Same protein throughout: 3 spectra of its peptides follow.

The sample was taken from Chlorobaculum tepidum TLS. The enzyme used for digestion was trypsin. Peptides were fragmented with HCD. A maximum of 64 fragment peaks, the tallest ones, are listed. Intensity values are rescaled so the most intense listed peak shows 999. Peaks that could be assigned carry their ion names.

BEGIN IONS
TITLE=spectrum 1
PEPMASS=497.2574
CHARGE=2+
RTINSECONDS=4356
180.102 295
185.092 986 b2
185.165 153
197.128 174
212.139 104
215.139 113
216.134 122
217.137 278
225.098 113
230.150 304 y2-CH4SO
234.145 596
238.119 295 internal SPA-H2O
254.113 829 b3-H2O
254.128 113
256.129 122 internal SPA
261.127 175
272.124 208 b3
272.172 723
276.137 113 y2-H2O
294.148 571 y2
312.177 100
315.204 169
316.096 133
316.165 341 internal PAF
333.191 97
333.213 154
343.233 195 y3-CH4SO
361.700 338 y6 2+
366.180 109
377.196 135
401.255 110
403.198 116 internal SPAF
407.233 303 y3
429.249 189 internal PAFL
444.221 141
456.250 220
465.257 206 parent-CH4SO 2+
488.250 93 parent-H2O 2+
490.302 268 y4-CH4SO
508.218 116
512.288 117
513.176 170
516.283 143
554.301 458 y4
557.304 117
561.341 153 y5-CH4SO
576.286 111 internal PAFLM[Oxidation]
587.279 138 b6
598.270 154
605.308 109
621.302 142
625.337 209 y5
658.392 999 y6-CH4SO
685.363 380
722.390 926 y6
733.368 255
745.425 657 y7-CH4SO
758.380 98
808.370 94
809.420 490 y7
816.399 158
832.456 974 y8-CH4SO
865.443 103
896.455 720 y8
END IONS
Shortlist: {"PSSPAFLM[Oxidation]K": "confident"}

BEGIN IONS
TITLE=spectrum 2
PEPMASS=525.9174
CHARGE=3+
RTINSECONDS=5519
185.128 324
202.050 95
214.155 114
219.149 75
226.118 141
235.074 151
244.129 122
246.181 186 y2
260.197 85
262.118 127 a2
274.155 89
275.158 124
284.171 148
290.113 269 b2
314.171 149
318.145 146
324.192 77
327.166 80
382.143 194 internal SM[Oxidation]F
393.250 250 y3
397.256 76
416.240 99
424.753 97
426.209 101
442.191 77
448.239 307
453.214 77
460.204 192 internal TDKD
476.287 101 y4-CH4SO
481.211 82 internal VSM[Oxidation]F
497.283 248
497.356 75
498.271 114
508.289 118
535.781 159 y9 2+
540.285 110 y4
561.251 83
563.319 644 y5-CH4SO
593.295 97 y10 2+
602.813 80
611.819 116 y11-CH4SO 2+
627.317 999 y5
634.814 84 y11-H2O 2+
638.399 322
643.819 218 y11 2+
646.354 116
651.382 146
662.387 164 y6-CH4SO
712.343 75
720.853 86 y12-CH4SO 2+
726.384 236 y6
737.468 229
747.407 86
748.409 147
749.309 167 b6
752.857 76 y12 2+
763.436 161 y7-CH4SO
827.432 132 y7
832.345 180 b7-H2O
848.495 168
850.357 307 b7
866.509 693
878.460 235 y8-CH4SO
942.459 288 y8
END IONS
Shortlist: {"AW[Dioxidation]TDKDTVSM[Oxidation]FVK": "fairly confident"}

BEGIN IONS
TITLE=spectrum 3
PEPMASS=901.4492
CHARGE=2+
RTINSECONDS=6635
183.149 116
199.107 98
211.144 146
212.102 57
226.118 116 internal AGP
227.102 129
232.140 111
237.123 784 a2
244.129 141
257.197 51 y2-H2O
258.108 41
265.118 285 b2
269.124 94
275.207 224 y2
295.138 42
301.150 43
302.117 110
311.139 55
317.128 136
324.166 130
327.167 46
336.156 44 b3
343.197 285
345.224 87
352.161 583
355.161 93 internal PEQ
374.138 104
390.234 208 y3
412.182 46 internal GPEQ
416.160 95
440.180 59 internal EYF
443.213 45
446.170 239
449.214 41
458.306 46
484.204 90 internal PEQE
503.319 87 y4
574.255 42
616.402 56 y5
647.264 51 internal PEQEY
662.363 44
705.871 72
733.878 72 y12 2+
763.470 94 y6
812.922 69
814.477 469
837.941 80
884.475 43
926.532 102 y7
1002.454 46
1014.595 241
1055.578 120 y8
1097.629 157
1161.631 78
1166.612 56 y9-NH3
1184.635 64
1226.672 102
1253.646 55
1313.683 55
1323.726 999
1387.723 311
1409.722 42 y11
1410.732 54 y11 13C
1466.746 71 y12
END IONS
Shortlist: {"TYAGPEQEYFLIDKK": "fairly confident"}

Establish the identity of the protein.
Glutamine synthetase (glnA, Q8KCK4).

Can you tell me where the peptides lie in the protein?
PSSPAFLMK (134-142), TYAGPEQEYFLIDKK (197-211), AWTDKDTVSMFVK (548-560).

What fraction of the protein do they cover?
Covered residues: 37/714 (5%).